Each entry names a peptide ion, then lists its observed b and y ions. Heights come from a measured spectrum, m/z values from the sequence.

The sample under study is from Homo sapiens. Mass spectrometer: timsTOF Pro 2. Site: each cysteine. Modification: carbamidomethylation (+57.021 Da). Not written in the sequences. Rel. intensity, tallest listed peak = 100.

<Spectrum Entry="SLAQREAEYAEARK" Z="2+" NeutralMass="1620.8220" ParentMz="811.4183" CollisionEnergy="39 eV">
<mass_to_charge>374.251 556.320 737.394 885.442 937.474 1066.516 1248.585 1350.676</mass_to_charge>
<h>100 75 77 86 57 72 54 46</h>
<annotation>"y3" "b5" "y6" "b8" "y8" "y9" "b11" "y11"</annotation>
</Spectrum>

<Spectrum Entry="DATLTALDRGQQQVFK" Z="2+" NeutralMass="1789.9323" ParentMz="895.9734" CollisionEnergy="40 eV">
<mass_to_charge>294.181 521.308 573.288 649.367 686.372 801.399 834.447 990.548 1014.521 1105.575 1142.580 1218.659 1289.696 1398.697 1497.766</mass_to_charge>
<h>91 35 37 43 83 37 100 61 88 46 29 27 54 91 55</h>
<annotation>"y2" "y4" "b6" "y5" "b7" "b8" "y7" "y8" "b10" "y9" "b11" "y10" "y11" "b13" "b14"</annotation>
</Spectrum>

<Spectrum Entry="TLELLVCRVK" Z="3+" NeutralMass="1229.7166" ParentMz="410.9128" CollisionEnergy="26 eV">
<mass_to_charge>344.182 387.736 444.278 457.266 562.313 661.381 774.465 887.549 1016.592</mass_to_charge>
<h>52 88 100 42 44 78 19 44 53</h>
<annotation>"b3" "y6++" "y7++" "b4" "y4" "y5" "y6" "y7" "y8"</annotation>
</Spectrum>

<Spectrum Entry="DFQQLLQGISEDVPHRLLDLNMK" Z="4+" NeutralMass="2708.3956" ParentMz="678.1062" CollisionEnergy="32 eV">
<mass_to_charge>263.103 391.161 505.280 519.220 570.321 618.848 632.304 668.382 725.895 790.417 833.933 854.420 873.446 918.985 930.468 983.015 1096.099 1103.069</mass_to_charge>
<h>88 45 36 85 100 88 49 75 68 75 61 68 74 30 42 42 63 52</h>
<annotation>"b2" "b3" "y4" "b4" "y9++" "y10++" "b5" "y11++" "y12++" "y13++" "y14++" "b15++" "b7" "y16++" "b8" "y17++" "y19++" "b19++"</annotation>
</Spectrum>

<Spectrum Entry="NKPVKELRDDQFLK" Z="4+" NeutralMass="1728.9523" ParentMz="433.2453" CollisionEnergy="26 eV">
<mass_to_charge>243.145 517.785 535.324 582.306 598.325 646.354 650.351 662.354 695.888 696.404 744.414 765.378 1034.563 1163.605</mass_to_charge>
<h>43 30 21 100 40 45 23 53 49 53 34 19 28 14</h>
<annotation>"b2" "y8++" "y4" "y9++" "b10++" "y10++" "y5" "b11++" "y11++" "b6" "y12++" "y6" "y8" "y9"</annotation>
</Spectrum>

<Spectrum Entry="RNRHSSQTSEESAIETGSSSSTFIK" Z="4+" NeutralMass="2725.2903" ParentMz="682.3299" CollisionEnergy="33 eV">
<mass_to_charge>507.759 572.280 628.822 682.377 700.319 856.901 994.968 1014.510 1160.523 1470.668</mass_to_charge>
<h>41 43 47 76 67 100 46 45 39 20</h>
<annotation>"y10++" "y11++" "y12++" "y6" "b12++" "b15++" "y19++" "y10" "b22++" "b13"</annotation>
</Spectrum>

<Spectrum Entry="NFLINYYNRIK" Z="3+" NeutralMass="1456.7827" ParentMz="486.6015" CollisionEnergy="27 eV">
<mass_to_charge>262.119 347.206 375.203 416.298 428.737 485.759 488.287 530.341 542.301 598.843 602.330 656.346 672.377 693.404 765.393 856.468 970.510 1083.595</mass_to_charge>
<h>14 24 21 13 22 100 12 24 40 31 7 21 25 25 12 25 15 15</h>
<annotation>"b2" "y5++" "b3" "y3" "y6++" "y7++" "b4" "y4" "y8++" "y9++" "b5" "b10++" "y10++" "y5" "b6" "y6" "y7" "y8"</annotation>
</Spectrum>

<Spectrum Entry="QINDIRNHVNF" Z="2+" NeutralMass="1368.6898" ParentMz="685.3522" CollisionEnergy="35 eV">
<mass_to_charge>379.198 516.257 740.405 786.401 854.448 899.485 991.507 1090.575 1128.554</mass_to_charge>
<h>81 34 39 100 15 25 90 46 47</h>
<annotation>"y3" "y4" "b6" "y6" "b7" "y7" "b8" "b9" "y9"</annotation>
</Spectrum>

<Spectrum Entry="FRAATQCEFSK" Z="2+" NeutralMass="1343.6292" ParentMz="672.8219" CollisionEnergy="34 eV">
<mass_to_charge>234.145 304.177 381.213 446.251 510.256 547.299 670.286 675.357 798.345 835.388 964.431 970.430 1041.467 1111.499 1197.568 1198.531</mass_to_charge>
<h>51 91 71 55 46 24 72 46 28 13 93 15 38 100 17 46</h>
<annotation>"y2" "b2" "y3" "b4" "y4" "b5" "y5" "b6" "y6" "b7" "b8" "y8" "y9" "b9" "y10" "b10"</annotation>
</Spectrum>